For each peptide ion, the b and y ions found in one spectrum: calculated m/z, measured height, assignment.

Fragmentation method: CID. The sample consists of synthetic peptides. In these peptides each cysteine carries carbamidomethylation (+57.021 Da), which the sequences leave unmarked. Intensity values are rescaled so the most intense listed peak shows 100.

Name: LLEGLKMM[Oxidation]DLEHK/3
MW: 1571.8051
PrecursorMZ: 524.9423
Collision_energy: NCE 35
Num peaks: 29
227.175 9 b2
263.653 1 y4++
284.172 1 y2
321.166 1 y5++
356.218 2 b3
393.233 1 b7++
394.684 1 y6++
413.214 1 y3
413.239 1 b4
460.204 1 y7++
580.794 2 y9++
580.806 2 b10++
609.305 13 y10++
641.325 1 y5
645.328 1 b11++
654.419 1 b6
673.826 100 y11++
713.857 2 b12++
730.368 13 y12++
785.459 1 b7
788.361 1 y6
919.401 1 y7
932.494 1 b8
1047.496 1 y8
1047.521 1 b9
1160.580 1 y9
1160.605 1 b10
1217.602 1 y10
1289.648 1 b11

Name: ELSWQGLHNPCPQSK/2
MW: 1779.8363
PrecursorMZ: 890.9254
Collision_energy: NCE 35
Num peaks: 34
330.166 2 b3
362.203 1 y3
459.256 28 y4
476.238 1 b8++
484.224 7 y8++
516.245 7 b4
533.259 4 b9++
540.766 1 y9++
619.287 7 y5
633.306 6 y11++
644.304 3 b5
701.325 10 b6
710.327 1 b12++
716.340 78 y6
726.346 33 y12++
769.862 39 y13++
774.357 22 b13++
814.409 17 b7
817.873 15 b14++
826.404 100 y14++
830.383 59 y7
951.468 27 b8
967.441 42 y8
1065.511 48 b9
1080.526 13 y9
1137.547 56 y10
1162.564 5 b10
1265.606 7 y11
1322.595 28 b11
1419.647 1 b12
1451.685 4 y12
1538.717 4 y13
1547.706 10 b13
1634.738 20 b14

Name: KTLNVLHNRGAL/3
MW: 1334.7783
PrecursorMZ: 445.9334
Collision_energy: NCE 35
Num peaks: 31
132.102 1 y1
172.121 1 b3++
203.139 1 y2
229.142 1 b4++
230.150 1 b2
260.160 1 y3
278.676 1 b5++
334.185 22 y6++
335.218 1 b6++
343.234 1 b3
390.727 5 y7++
403.748 6 b7++
416.262 2 y4
440.262 83 y8++
457.277 1 b4
460.769 1 b8++
497.283 9 y9++
530.305 21 y5
538.820 6 b9++
553.825 30 y10++
556.345 12 b5
567.331 1 b10++
602.849 7 b11++
604.349 100 y11++
667.363 35 y6
669.429 6 b6
780.448 6 y7
806.488 1 b7
879.516 1 y8
993.559 1 y9
1076.632 1 b9

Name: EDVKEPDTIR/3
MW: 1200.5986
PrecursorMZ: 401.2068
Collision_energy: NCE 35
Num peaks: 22
175.119 1 y1
195.129 2 y3++
245.077 1 b2
252.642 1 y4++
288.203 2 y2
301.145 5 b5++
301.169 5 y5++
344.145 1 b3
349.671 1 b6++
365.690 2 y6++
389.251 100 y3
407.185 1 b7++
429.738 18 y7++
457.709 1 b8++
472.240 1 b4
479.272 4 y8++
504.278 1 y4
514.251 4 b9++
536.785 1 y9++
601.283 1 b5
601.330 1 y5
813.362 1 b7

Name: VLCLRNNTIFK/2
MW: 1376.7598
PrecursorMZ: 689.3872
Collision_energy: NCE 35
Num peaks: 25
213.160 2 b2
294.181 42 y2
311.682 1 y5++
373.190 3 b3
407.265 8 y3
435.734 1 b7++
486.258 8 b8++
486.274 8 b4
503.296 2 y8++
508.313 4 y4
583.311 25 y9++
616.334 3 b10++
622.356 3 y5
639.853 13 y10++
642.376 9 b5
736.399 5 y6
756.419 3 b6
870.461 7 b7
892.500 5 y7
971.509 23 b8
1005.584 6 y8
1084.593 100 b9
1165.615 8 y9
1231.662 35 b10
1278.699 1 y10

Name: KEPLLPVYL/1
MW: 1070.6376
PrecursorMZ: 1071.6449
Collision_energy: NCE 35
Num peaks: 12
355.198 1 b3
394.234 1 y3
468.282 2 b4
491.286 38 y4
581.366 100 b5
604.370 15 y5
678.419 3 b6
717.455 1 y6
777.487 21 b7
814.507 63 y7
940.550 49 b8
943.550 6 y8